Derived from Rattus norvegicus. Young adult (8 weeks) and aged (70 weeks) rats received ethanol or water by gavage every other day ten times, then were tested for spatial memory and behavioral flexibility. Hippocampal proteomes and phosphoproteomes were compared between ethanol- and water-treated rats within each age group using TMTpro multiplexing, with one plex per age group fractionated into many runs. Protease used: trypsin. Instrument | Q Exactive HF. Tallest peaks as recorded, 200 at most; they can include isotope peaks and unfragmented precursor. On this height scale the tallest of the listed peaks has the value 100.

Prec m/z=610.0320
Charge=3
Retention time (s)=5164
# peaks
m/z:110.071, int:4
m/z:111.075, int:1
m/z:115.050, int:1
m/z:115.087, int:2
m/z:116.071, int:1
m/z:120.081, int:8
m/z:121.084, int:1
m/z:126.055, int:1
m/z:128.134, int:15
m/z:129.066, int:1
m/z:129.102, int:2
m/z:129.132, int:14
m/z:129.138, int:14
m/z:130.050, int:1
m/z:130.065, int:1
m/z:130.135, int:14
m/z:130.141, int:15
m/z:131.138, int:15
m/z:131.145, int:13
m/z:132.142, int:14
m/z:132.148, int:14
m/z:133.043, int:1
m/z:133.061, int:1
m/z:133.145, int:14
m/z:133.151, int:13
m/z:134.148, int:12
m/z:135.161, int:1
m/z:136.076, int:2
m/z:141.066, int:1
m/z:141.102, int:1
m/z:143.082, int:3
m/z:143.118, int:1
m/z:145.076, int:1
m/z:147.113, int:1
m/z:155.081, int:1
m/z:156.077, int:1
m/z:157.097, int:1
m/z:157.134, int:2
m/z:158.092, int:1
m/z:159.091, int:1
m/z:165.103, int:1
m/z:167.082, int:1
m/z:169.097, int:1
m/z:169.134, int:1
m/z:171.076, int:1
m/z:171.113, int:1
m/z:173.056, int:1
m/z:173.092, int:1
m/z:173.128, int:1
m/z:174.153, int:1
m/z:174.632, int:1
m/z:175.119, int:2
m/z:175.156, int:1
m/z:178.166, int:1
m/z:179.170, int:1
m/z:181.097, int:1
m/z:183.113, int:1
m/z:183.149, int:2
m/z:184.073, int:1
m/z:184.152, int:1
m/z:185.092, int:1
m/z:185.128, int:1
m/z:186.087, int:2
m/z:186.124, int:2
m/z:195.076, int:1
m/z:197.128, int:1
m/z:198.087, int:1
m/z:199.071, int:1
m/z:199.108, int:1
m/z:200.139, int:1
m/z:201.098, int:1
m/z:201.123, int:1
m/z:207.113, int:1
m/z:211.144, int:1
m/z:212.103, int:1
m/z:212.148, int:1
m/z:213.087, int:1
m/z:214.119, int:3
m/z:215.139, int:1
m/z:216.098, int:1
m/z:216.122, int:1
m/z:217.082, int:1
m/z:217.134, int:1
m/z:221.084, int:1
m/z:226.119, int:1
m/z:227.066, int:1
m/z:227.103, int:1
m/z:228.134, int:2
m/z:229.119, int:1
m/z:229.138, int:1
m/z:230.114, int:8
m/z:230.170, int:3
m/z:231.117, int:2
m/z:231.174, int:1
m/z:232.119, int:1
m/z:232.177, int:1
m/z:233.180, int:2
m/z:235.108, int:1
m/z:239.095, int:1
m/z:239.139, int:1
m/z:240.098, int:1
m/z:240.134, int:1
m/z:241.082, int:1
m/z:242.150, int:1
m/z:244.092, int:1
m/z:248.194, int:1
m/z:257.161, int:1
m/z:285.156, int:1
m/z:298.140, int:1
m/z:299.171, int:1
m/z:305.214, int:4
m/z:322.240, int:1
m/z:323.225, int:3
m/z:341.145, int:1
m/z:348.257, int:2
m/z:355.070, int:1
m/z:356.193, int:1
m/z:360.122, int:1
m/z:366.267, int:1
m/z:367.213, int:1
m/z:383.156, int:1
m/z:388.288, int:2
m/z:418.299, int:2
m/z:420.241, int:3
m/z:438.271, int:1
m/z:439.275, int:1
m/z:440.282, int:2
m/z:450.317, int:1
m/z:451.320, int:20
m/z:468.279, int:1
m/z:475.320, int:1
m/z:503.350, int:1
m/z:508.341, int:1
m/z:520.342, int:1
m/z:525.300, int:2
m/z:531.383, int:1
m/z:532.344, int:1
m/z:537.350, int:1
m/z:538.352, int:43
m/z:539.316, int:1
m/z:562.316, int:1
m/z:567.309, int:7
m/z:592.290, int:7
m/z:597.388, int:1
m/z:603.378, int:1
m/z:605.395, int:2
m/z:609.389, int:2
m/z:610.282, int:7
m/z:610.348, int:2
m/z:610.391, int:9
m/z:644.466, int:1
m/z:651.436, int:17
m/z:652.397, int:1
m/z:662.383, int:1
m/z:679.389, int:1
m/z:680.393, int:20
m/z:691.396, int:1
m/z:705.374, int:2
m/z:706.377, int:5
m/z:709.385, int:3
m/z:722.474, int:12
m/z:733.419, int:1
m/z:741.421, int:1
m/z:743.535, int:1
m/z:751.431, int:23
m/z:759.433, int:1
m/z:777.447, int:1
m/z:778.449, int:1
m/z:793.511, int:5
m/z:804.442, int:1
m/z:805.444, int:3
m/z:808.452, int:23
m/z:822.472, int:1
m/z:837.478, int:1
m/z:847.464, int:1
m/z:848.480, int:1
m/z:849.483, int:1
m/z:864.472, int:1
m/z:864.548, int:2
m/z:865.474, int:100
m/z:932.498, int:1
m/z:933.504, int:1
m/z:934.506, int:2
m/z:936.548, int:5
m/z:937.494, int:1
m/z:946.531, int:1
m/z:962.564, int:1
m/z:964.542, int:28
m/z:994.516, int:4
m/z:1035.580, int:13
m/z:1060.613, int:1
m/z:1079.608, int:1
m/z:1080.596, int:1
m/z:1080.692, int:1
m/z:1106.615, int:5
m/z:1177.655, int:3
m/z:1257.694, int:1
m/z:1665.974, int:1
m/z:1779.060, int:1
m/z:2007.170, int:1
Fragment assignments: y(1) (451.320), y(2) (538.352), y(3) (651.436), y(4) (722.474), y(5) (793.511), y(6) (864.548), b(1) (420.241), b(2) (567.309), b(3) (680.393), b(4) (751.431), b(5) (808.452), b(6) (865.474), b(7) (964.542), b(8) (1035.580), b(9) (1106.615), b(10) (1177.655), y(2)-H2O (520.342), b(3)-H2O (662.383), b(4)-H2O (733.419), b(6)-H2O (847.464), b(7)-H2O (946.531), a(2) (539.316), a(3) (652.397), a(6) (837.478), a(7) (936.548), GG internal (115.050), AA-CO internal (115.087), AG internal (129.066), GV-CO internal (129.102), AA internal (143.082), VA-CO internal (143.118), GV internal (157.097), LA-CO internal (157.134), VA internal (171.113), IS-CO internal (173.128), IS-H2O internal (183.113), LA internal (185.128), AGG internal (186.087), IS internal (201.123), GGV internal (214.119), GVA internal (228.134), LAG internal (242.150), AGGV internal (285.156), LAGG internal (299.171), Imm-F (120.081), tag ion (305.214), reporter (128.134), reporter (129.132), reporter (129.138), reporter (130.135), reporter (130.141), reporter (131.138), reporter (131.145), reporter (132.142), reporter (132.148), reporter (133.145), reporter (133.151), reporter (134.148), reporter (135.161), Imm-F iso1 (121.084), GVA internal iso1 (229.138)
Top hit: [TMTpro]-DFLAGGVAAAISK[TMTpro]
How sure: 99%
Monoisotopic mass: 1827.0751 Da
Share of listed intensity explained: 79%
Bonds covered: 12 of 12
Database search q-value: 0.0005
Order taken from the database: none